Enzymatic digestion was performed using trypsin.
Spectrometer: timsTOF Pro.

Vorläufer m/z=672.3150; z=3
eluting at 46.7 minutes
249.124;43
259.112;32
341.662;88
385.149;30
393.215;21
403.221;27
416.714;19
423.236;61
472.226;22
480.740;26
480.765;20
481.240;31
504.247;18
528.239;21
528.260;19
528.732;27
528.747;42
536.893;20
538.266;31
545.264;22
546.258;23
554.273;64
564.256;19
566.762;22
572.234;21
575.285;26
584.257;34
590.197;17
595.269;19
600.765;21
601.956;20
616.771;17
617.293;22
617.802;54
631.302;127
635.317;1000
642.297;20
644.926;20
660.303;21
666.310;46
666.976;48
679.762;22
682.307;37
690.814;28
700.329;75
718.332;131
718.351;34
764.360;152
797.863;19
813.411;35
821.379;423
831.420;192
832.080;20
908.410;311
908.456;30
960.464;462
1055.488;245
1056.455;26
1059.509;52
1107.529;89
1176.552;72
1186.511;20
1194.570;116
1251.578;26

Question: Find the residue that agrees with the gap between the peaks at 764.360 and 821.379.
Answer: A gap of 57.019 fits glycine (G), residue mass 57.021.

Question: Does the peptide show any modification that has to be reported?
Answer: No, there is none to report.

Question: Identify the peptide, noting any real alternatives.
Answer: KGESQTSLEFSGEPDFTR
Assignment confidence: firm

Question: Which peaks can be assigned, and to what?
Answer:
  249.124 internal-FT
  423.236 y3
  472.226 b9-NH3²⁺
  480.740 b9²⁺
  481.240 b9²⁺ 13C
  528.239 y9²⁺
  538.266 y4
  545.264 b10-H2O²⁺
  554.273 b10²⁺
  584.257 y10-NH3²⁺
  617.293 y5-H2O
  631.302 b6
  635.317 y5
  666.310 precursor-H2O³⁺
  682.307 b13-NH3²⁺
  690.814 b13²⁺
  700.329 b7-H2O
  718.332 b7
  764.360 y6
  813.411 b8-H2O
  821.379 y7
  831.420 b8
  908.410 y8
  960.464 b9
  1055.488 y9
  1107.529 b10
  1176.552 b11-H2O
  1194.570 b11
  1251.578 b12

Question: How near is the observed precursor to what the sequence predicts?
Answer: Theory gives m/z 672.3166; the error is then -2.4 ppm.

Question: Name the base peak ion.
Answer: For m/z 635.317, the assignment is y5: the last 5 residues (PDFTR), charge 1+.

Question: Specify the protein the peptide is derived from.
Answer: T-complex protein 1 subunit gamma (EDS130_LOCUS12986, A0A814BN52, Adineta ricciae), residues 255 to 272; number of other genes with the same peptide: 9.

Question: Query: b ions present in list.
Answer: b6, b7, b8, b9, b10, b11, b12 and b13.